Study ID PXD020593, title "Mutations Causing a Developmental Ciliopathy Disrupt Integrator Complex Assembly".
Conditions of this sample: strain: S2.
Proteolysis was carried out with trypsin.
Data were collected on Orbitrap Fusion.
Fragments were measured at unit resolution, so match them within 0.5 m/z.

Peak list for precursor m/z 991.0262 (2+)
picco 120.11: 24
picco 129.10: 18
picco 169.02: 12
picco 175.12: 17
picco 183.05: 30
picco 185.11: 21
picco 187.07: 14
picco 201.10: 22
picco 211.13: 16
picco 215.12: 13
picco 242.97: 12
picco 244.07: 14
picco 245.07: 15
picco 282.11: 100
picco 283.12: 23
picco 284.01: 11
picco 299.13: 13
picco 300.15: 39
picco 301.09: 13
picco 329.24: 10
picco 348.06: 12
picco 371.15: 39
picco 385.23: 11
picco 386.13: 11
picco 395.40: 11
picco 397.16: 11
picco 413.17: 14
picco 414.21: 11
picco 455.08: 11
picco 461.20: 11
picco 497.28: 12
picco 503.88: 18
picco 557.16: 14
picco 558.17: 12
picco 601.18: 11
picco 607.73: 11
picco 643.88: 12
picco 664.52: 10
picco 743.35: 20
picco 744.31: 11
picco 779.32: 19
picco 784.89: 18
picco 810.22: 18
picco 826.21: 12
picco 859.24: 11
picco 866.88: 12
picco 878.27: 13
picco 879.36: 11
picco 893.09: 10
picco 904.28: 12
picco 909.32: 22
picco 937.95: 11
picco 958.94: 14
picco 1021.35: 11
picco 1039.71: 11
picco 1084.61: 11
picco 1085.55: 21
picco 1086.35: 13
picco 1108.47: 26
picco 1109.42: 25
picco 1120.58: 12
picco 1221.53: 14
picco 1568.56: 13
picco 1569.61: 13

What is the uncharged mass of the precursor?
The expression (m/z − 1.00728) × 2 evaluates to 1980.038 Da.

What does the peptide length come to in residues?
The peptide has 17 residues.

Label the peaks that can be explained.
| m/z | ion |
|---|---|
| 175.12 | y_1 |
| 371.15 | y_3 |
| 557.16 | y_4 |
| 743.35 | y_6 |
| 1021.35 | y_8 |
| 1108.47 | y_9 |
| 1221.53 | y_10 |
| 1568.56 | y_13 |
| 784.89 | y_13 2+ |
| 201.10 | b_2 |
| 300.15 | b_3 |
| 413.17 | b_4 |
| 183.05 | b_2-H2O |
| 282.11 | b_3-H2O |
| 385.23 | a_4 |
| 744.31 | y_6 M+1 |
| 1569.61 | y_13 M+1 |

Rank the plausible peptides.
1. ISVLPSYLSYDSVWPVR, 0.99

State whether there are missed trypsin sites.
The peptide contains none.